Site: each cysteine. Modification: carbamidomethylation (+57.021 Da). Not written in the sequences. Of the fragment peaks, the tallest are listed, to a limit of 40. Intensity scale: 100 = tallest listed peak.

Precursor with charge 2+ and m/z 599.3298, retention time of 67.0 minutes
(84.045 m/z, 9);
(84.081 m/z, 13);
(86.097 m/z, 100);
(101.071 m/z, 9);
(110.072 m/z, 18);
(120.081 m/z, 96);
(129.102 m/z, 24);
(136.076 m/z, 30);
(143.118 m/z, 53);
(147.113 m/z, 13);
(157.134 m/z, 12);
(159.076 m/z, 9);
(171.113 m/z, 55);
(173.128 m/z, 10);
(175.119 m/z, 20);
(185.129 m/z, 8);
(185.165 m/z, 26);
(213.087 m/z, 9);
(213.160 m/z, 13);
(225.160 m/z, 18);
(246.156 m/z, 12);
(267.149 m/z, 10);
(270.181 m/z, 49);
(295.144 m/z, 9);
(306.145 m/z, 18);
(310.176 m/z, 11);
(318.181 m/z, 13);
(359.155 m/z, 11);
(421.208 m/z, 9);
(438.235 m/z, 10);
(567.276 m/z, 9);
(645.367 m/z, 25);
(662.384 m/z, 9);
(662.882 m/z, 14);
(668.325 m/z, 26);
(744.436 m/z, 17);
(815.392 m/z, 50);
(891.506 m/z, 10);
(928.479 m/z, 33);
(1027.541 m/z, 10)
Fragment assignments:
y(1) 147.11
y(2) 310.18
y(3) 438.24
y(4) 567.28
y(5) 668.33
y(6) 815.39
y(7) 928.48
y(8) 1027.54
b(2) 171.11
b(3) 270.18
y(1)-H2O 129.10
y(3)-NH3 421.21
a(2) 143.12
int(LV-CO) 185.17
int(LV) 213.16
int(TEQ) 359.16
Imm-E-H2O 84.05
Imm-K-NH3 84.08
Imm-L/I 86.10
Imm-Q 101.07
Imm-F 120.08
Imm-Y 136.08
Assignment: GLVLFTEQYK
Estimated confidence: secure
Chemical formula: C57H88N12O16
Calculated mass: 1196.6441 Da
Share of listed intensity explained: 73%
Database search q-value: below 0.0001

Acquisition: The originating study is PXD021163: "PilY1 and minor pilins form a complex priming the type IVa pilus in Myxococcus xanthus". The sample originates from Myxococcus xanthus DK 1622. The sample: strain: DK1622 derivative. Enzymatic digestion was performed using trypsin. What were the spectra measured on? Q Exactive.